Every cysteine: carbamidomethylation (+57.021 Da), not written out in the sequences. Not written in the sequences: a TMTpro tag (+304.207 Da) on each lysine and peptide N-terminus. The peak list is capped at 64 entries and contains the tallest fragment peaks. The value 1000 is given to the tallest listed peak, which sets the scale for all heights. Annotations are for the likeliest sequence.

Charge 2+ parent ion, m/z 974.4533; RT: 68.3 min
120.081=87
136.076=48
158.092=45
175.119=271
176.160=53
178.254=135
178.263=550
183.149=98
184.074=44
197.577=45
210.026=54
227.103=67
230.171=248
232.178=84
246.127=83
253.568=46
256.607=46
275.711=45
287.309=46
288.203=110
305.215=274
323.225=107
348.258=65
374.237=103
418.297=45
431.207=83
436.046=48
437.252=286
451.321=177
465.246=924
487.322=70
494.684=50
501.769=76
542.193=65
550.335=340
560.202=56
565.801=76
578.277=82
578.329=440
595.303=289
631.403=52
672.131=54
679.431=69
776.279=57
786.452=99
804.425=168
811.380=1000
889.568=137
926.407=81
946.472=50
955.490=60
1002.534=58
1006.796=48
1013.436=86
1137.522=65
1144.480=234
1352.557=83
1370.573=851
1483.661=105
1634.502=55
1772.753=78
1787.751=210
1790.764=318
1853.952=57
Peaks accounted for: {"175.119": "y1", "288.203": "y2", "595.303": "y4", "811.380": "y6", "926.407": "y7", "1013.436": "y8", "1144.480": "y9", "1370.573": "y11", "1483.661": "y12", "465.246": "b1", "578.329": "b2", "804.425": "b4", "1137.522": "b7", "158.092": "y1-17", "431.207": "y3-17", "578.277": "y4-17", "1352.557": "y11-18", "437.252": "a1", "550.335": "a2", "227.103": "internal PE", "560.202": "internal PEMSD", "120.081": "imm. F", "305.215": "tag ion"}
Putative IDs: {"CIPEMSDSEFCIR": "very high, 99%"}
Formula: C75[13C]7H131N19[15N]2O27S3 | Theoretical neutral mass: 1946.8861 Da | Mass error: +3.1 ppm | Explained intensity: 61% | Bond coverage: 9 of 12 | From protein: Proteasome assembly chaperone 2 (Psmg2, Q9EST4) | Order not fixed by the main ion series: P3-E4, S8-E9, F10-C11

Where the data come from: Biological source: Mus musculus. Sample details: material: heart. Digestion protease: trypsin. MS instrument: Orbitrap Fusion Lumos | fragmentation: HCD.